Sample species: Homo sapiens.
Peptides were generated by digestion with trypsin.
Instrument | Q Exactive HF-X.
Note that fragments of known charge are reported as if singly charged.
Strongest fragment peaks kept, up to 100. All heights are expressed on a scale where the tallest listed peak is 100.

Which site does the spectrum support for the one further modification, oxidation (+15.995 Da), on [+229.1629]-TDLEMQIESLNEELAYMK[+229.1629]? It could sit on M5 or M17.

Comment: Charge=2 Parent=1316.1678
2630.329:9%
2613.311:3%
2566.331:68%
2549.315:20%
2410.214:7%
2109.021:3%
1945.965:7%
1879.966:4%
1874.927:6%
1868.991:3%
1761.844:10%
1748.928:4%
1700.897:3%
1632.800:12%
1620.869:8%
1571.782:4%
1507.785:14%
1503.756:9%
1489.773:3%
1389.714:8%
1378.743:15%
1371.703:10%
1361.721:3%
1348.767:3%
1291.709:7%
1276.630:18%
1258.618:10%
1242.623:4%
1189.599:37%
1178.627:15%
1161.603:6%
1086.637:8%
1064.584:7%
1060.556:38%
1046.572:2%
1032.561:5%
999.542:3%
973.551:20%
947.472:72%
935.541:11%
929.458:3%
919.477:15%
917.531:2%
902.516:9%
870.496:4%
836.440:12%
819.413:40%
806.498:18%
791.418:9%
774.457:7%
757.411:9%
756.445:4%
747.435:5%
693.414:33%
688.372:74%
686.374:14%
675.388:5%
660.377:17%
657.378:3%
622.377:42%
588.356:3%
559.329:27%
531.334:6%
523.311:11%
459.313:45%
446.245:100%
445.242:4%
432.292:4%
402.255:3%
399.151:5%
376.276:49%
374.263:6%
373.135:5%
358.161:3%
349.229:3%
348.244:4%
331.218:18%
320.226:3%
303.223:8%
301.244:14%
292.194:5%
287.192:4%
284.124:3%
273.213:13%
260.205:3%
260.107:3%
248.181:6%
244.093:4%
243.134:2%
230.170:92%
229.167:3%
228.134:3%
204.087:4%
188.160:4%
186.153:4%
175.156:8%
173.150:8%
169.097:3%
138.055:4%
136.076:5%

The modification resides on M17; written in full, [+229.1629]-TDLEMQIESLNEELAYM[+15.9949]K[+229.1629]. Agreement with b5 at 819.413, b6 at 947.472 and b7 at 1060.556 is found for M17 but not for M5.

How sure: firm, 99%
Labelled peaks: 136.08 [Imm-Y] | 228.13 [internal LN] | 230.17 [tag ion] | 243.13 [internal LE] | 244.09 [internal NE] | 260.11 [internal MQ] | 303.22 [a1] | 331.22 [b1] | 358.16 [internal DLE] | 373.14 [internal NEE] | 376.28 [y1] | 446.25 [b2] | 459.31 [y2-CH4SO] | 523.31 [y2] | 531.33 [a3] | 559.33 [b3] | 622.38 [y3-CH4SO] | 660.38 [a4] | 686.37 [y3] | 688.37 [b4] | 693.41 [y4-CH4SO] | 757.41 [y4] | 791.42 [a5] | 806.50 [y5-CH4SO] | 819.41 [b5] | 870.50 [y5] | 919.48 [a6] | 929.46 [b6-H2O] | 935.54 [y6-CH4SO] | 947.47 [b6] | 999.54 [y6] | 1032.56 [a7] | 1060.56 [b7] | 1064.58 [y7-CH4SO] | 1161.60 [a8] | 1178.63 [y8-CH4SO] | 1189.60 [b8] | 1242.62 [y8] | 1258.62 [b9-H2O] | 1276.63 [b9] | 1291.71 [y9-CH4SO] | 1361.72 [a10] | 1371.70 [b10-H2O] | 1378.74 [y10-CH4SO] | 1389.71 [b10] | 1503.76 [b11] | 1507.79 [y11-CH4SO] | 1571.78 [y11] | 1620.87 [y12-CH4SO] | 1632.80 [b12] | 1748.93 [y13-CH4SO] | 1761.84 [b13] | 1874.93 [b14] | 1879.97 [y14-CH4SO] | 1945.97 [b15] | 2109.02 [b16]